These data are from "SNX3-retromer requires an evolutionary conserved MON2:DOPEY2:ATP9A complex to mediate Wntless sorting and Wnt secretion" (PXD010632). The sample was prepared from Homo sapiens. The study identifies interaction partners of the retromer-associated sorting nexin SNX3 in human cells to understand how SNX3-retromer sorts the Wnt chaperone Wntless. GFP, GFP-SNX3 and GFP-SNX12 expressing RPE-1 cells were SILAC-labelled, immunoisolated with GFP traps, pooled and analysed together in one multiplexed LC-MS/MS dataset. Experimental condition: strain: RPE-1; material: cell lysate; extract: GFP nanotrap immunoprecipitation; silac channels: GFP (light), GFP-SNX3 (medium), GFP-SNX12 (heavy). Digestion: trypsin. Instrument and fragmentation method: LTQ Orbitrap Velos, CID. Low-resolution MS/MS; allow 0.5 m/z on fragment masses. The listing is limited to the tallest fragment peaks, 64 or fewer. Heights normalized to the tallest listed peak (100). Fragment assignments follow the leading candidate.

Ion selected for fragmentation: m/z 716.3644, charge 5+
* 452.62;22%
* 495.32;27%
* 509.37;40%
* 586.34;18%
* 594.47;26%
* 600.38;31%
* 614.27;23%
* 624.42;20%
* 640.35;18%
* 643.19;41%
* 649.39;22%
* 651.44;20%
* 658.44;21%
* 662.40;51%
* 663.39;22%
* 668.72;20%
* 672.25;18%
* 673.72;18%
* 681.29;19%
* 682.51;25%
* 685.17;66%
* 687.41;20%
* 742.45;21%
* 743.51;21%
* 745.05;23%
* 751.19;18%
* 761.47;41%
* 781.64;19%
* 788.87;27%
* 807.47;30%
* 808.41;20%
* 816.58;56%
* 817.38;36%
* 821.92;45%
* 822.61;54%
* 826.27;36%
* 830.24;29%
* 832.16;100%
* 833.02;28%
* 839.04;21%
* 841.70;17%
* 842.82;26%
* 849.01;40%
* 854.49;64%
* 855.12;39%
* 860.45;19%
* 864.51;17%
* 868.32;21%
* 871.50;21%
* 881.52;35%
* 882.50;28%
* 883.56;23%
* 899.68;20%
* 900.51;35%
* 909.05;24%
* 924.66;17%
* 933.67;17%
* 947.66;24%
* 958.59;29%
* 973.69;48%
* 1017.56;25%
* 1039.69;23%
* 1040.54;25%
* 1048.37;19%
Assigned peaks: 832.16 y16^2+ | 854.49 y25^3+ | 662.40 y6 | 973.69 y19^2+ | 761.47 y7 | 509.37 b8^2+ | 881.52 y17^2+ | 807.47 b6 | 958.59 b17^2+ | 1017.56 b8 | 909.05 b16^2+ | 663.39 y6 iso1 | 860.45 y8 | 586.34 b10^2+
Proposed peptide: R[+10.0083]PHDYQPLPGMSENPSVYVPGVVSTVVPDSAHK[+8.0142]
Confidence: near certain, 99%
PTMs: a heavy SILAC label on R1 and a heavy SILAC label on K33
Elemental formula: C146[13C]12H243N37[15N]6O49S
Calculated mass: 3576.7790 Da
Cleavages seen: 9 of 32
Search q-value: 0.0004
From protein: Splicing factor U2AF 65 kDa subunit (U2AF2, P26368)
Location: 228-260
Organism: Homo sapiens